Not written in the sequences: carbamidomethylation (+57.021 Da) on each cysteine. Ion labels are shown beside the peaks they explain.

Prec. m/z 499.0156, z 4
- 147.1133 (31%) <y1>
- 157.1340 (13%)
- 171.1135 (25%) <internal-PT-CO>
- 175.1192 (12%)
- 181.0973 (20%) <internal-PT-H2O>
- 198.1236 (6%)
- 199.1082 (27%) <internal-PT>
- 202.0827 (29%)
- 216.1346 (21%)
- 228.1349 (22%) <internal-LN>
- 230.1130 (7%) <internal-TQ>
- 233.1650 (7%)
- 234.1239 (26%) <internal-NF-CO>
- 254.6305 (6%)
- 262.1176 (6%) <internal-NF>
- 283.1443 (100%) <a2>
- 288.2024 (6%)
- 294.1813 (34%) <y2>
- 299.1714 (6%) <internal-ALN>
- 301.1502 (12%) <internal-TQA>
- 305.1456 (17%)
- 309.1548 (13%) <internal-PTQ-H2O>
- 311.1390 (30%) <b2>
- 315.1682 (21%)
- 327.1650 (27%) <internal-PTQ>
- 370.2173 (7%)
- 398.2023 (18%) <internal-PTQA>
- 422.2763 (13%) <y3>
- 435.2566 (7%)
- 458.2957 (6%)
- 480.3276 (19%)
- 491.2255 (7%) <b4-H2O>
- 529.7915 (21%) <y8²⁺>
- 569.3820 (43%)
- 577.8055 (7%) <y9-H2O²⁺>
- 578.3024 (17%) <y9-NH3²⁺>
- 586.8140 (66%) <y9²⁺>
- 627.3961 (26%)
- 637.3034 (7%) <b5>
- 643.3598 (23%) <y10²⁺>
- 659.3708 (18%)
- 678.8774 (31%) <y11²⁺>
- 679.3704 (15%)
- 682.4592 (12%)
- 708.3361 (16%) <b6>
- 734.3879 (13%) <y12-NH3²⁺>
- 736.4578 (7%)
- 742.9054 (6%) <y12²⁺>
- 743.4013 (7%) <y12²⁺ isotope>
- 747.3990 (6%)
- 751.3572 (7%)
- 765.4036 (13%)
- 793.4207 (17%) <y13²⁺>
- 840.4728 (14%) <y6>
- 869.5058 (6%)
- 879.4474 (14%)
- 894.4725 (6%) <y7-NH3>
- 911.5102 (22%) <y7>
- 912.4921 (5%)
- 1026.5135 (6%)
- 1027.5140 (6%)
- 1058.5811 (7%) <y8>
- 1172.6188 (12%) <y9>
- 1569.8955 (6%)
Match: YFPTQALNFAFRDKFK - 0.99
Molecular formula: C97H137N23O23
Error: +3.8 ppm
Intensity explained: 66%
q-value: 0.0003
Source protein: ADP/ATP translocase (BJF96_g4084, A0A2J8CXR0)
Residues: 88-103
Taxon: Verticillium dahliae
Order not fixed by the main ion series: Y1-F2, F11-D13

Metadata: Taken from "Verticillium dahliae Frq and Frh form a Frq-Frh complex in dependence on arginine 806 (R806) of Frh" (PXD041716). Biological source: Verticillium dahliae JR2. Sample conditions: strain: JR2; material: mycelium; medium: simulated xylem medium (liquid); time: 2 days. For digestion, trypsin was used. Instrument = Q Exactive HF; fragmentation = HCD.